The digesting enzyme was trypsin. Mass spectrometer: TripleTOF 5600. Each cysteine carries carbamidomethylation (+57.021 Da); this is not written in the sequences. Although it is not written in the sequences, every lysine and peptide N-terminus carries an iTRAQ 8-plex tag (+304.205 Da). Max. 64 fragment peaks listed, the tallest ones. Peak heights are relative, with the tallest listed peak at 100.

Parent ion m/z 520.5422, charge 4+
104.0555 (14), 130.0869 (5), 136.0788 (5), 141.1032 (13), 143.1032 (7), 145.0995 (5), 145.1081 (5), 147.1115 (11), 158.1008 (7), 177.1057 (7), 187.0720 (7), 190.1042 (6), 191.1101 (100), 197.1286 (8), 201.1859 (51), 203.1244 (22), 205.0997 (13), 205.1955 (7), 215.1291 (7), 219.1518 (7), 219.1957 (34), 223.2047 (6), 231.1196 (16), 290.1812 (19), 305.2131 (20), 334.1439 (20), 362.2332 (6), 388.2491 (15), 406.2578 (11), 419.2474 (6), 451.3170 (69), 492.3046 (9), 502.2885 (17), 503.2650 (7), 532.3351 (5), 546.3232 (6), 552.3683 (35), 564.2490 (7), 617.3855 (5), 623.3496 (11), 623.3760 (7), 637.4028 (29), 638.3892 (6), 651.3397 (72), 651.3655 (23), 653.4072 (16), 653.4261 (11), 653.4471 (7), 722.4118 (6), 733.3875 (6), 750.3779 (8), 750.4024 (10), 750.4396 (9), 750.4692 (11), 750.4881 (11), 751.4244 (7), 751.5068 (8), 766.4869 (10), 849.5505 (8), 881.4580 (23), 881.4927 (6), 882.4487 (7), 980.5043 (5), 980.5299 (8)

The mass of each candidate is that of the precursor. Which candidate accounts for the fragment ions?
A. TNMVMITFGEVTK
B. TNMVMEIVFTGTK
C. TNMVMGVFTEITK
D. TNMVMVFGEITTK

TNMVMVFGEITTK, listed as D. Looking at matched b and y ions, we get 7 for A, 6 for B, 6 for C and 9 for D.

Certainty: confident
Fragment assignments: 451.3170: y1 | 552.3683: y2 | 653.4072: y3 | 766.4869: y4 | 406.2578: b1 | 651.3397: b3 | 750.4024: b4 | 881.4580: b5 | 980.5299: b6 | 502.2885: b2-H2O | 503.2650: b2-NH3 | 733.3875: b4-NH3 | 492.3046: a2 | 623.3496: a3 | 722.4118: a4 | 104.0555: imm. M | 305.2131: intact tag